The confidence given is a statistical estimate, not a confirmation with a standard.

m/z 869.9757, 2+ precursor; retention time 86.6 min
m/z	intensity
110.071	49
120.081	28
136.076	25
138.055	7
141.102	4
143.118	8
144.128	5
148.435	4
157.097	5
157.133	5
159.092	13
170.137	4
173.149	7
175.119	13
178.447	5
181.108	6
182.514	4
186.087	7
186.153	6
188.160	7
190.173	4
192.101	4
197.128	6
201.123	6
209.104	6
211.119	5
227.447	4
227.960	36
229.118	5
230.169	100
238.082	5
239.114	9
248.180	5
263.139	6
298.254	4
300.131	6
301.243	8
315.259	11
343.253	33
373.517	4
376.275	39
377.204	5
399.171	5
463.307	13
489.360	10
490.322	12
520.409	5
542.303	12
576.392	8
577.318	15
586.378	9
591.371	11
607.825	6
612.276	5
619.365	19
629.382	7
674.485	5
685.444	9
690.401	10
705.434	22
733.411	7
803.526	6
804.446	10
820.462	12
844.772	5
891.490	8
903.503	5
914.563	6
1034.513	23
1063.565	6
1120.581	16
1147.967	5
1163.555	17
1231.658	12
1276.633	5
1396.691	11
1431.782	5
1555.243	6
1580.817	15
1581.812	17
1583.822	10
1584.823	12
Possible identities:
- [TMT6plex]-LFEGGWDEISK[TMT6plex] (confident)
Mods: a TMT 6/10/11-plex tag on the N-terminus and a TMT 6/10/11-plex tag on K11
Molecular formula: C75[13C]8H125N15[15N]2O23
Share of listed intensity explained: 44%
Neutral mass: 1737.937 Da
What each peak is:
y1+	376.275
y2+	463.307
y3+	576.392
y4+	705.434
y5+	820.462
y7+	1063.565
y8+	1120.581
y10+	1396.691
b1+	343.253
b2+	490.322
b3+	619.365
b5+	733.411
b7+	1034.513
b8+	1163.555
b9+	1276.633
a1+	315.259
a3+	591.371
Imm-F	120.081
Imm-W	159.092
intact tag	230.169

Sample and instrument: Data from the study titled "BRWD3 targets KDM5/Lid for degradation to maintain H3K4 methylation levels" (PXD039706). The sample is from Drosophila melanogaster. Conditions of this sample: material: embryos; time: 18-24 h after egg laying; extract: anti-HA immunoprecipitation; mixed conditions: BRWD3-HA IP and Oregon-R control IP, 3 replicates each. The peptides result from digestion with trypsin. The mass spectrometer used was Orbitrap Fusion, with HCD as the fragmentation method.